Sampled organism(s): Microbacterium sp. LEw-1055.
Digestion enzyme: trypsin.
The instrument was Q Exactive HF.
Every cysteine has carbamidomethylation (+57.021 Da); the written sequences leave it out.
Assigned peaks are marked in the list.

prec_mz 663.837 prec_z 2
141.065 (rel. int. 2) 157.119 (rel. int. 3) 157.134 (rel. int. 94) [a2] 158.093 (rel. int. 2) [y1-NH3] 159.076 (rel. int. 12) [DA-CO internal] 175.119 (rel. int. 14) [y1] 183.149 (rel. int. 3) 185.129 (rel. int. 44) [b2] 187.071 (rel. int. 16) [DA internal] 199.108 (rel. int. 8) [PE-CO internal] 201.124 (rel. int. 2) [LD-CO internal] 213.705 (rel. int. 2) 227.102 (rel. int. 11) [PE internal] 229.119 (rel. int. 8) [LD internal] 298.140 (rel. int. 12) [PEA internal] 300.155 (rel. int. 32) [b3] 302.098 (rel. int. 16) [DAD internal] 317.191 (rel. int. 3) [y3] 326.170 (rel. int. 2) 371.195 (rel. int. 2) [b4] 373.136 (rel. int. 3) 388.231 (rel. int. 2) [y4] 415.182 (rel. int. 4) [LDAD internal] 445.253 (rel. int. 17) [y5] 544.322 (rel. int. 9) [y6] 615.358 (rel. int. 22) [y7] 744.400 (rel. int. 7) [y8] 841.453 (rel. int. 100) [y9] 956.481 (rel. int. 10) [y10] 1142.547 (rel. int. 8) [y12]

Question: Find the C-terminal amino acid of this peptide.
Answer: R (arginine).

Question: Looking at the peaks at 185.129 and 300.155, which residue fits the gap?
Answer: They sit 115.026 apart, and that matches aspartate (D) (residue mass 115.027).

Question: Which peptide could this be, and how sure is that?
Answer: ALDADPEAVGAAAR
How sure: firm